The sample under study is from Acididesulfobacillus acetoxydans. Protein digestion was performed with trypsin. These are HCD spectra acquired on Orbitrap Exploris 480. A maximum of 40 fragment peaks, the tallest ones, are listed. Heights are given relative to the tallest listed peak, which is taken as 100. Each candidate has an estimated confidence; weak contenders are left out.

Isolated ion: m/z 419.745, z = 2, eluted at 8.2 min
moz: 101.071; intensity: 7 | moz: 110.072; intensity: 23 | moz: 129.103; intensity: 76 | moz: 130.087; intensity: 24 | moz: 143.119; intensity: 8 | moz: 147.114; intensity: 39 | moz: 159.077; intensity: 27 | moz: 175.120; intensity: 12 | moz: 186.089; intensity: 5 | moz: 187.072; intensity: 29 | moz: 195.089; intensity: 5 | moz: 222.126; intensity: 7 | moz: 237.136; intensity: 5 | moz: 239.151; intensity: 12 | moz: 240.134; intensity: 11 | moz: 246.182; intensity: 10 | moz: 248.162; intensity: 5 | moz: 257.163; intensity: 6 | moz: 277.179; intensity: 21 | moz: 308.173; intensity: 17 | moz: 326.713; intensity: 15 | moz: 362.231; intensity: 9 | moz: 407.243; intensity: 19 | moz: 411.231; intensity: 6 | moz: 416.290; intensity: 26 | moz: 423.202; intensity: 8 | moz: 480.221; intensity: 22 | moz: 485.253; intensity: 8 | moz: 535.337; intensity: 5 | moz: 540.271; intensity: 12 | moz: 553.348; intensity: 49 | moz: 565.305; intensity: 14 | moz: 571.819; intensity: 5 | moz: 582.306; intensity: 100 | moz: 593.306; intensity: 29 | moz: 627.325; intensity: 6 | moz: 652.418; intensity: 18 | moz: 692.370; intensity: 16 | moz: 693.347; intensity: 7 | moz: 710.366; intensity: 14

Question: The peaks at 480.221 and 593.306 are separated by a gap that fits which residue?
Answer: Subtraction gives 113.085, which matches the residue mass of leucine or isoleucine (L/I) (113.084).

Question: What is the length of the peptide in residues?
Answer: 8 residues long.

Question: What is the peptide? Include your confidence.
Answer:
  DAVHGIVK, 99%

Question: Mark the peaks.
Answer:
- immonium H, 110.072
- y1-H2O, 129.103
- y1-NH3, 130.087
- y1, 147.114
- a2, 159.077
- b2, 187.072
- HG internal, 195.089
- VH internal, 237.136
- y2, 246.182
- y5 2+, 277.179
- AVH internal, 308.173
- y6 2+, 326.713
- y7 2+, 362.231
- VHGI internal, 407.243
- prec-NH3 2+, 411.231
- y4, 416.290
- b4, 423.202
- b5, 480.221
- y5, 553.348
- b6, 593.306
- y6, 652.418
- b7, 692.370

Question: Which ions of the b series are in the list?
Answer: b2, b4, b5, b6 and b7.

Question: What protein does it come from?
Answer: Acetaldehyde dehydrogenase (DEACI_1574, A0A8S0WXF1), residues 217 to 224.

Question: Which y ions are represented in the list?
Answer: y1, y2, y4, y5, y6 and y7.

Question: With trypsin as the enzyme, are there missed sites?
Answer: The peptide contains none.